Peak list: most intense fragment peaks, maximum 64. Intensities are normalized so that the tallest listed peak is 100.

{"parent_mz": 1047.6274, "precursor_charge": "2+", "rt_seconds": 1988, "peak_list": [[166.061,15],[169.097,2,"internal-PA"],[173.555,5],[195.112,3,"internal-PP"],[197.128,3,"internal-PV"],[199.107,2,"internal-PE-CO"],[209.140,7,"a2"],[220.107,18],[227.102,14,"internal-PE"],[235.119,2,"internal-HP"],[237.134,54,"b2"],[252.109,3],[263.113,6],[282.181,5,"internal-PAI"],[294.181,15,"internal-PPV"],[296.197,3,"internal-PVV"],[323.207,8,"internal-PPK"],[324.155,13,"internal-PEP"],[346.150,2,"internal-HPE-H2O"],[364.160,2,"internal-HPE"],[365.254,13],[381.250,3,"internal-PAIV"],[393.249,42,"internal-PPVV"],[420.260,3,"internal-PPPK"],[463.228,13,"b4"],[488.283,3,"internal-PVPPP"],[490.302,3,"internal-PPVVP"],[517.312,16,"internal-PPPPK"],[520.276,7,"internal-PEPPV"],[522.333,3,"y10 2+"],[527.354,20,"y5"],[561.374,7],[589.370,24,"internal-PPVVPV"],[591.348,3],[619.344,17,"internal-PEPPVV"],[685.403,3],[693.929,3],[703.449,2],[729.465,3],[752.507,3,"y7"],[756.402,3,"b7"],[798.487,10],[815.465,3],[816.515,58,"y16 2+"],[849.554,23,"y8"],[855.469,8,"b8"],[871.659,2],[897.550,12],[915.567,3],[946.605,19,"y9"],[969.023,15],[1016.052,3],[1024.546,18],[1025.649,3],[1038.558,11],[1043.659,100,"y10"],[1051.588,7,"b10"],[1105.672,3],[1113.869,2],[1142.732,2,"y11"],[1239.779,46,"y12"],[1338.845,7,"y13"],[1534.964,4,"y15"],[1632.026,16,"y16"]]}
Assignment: VHPEPPVVPVPPPPKPAIVK (very high)
Modifications: none
Formula: C102H164N24O23
Theoretical neutral mass: 2093.2401 Da
Mass error: +0.1 ppm
Share of listed intensity explained: 78%
Bond coverage: 11 of 19
Neutral mass: 2093.240 Da
Stretches of unproven order: V1-H2, P3-E4, P6-V7, P14-K15, P16-K20

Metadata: The peptides come from proteins digested with trypsin. Instrument = Orbitrap Fusion.